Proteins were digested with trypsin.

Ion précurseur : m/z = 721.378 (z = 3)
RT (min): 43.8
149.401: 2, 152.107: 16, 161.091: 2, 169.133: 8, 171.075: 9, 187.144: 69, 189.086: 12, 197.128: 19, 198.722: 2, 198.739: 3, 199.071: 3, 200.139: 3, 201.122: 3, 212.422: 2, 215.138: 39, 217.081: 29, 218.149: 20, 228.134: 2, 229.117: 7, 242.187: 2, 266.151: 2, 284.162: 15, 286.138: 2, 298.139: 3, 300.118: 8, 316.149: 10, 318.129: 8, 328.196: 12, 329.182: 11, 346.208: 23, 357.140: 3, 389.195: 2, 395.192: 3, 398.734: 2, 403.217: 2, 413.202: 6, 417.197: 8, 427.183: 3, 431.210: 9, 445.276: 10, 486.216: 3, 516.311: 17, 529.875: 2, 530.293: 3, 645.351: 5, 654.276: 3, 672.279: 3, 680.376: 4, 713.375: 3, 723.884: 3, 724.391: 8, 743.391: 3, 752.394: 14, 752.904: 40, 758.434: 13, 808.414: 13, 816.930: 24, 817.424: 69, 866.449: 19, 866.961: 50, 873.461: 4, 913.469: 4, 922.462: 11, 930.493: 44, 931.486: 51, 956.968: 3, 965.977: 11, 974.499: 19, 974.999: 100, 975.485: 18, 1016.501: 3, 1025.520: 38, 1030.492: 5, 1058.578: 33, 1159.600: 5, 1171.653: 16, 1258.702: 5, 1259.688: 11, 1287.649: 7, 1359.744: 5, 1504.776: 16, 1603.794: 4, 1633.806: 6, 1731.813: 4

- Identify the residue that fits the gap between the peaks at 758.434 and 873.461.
  Observed difference: 115.027. Matching residue: aspartate (D). Residue mass: 115.027.

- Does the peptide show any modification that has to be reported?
  None.

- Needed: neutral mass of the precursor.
  Subtract 1.00728 from the m/z and multiply the result by 3: 2161.112 Da.

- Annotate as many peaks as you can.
  218.149: y2 +AK | 346.208: y3 +Q | 445.276: y4 +V | 516.311: y5 +A | 645.351: y6 +E | 758.434: y7 +L | 873.461: y8 +D | 930.493: y9 +G | 1058.578: y10 +K | 1171.653: y11 +L | 1258.702: y12 +S | 1359.744: y13 +T | 680.376: y13^2 | 723.884: y14^2 +S | 752.394: y15^2 +G | 816.930: y16^2 +E | 866.449: y17^2 +V | 974.499: y19^2 +SE | 215.138: b2 +LT | 431.210: b4 +SE | 200.139: y2-H2O | 201.122: y2-NH3 | 328.196: y3-H2O | 329.182: y3-NH3 | 913.469: y9-NH3 | 743.391: y15-H2O^2 | 808.414: y16-NH3^2 | 922.462: y18-NH3^2 | 965.977: y19-NH3^2 | 1016.501: y20-NH3^2 | 197.128: b2-H2O | 284.162: b3-H2O | 413.202: b4-H2O | 187.144: a2 | 403.217: a4 | 161.091: internal TS-CO | 171.075: internal TS-H2O | 189.086: internal TS | 199.071: internal SE-H2O | 217.081: internal SE | 228.134: internal VQ | 229.117: internal EV | 242.187: internal LK | 286.138: internal VEG | 298.139: internal SEV-H2O | 300.118: internal TSE-H2O | 316.149: internal SEV | 318.129: internal TSE | 417.197: internal TSEV

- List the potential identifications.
  LTSEVEGSTSLKGDLEAVQAK (prob. 99%)

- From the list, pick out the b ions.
  b2 and b4.

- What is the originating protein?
  Uncharacterized protein (SMACR_03465, A0A8S8ZXP4), residues 1061 to 1081.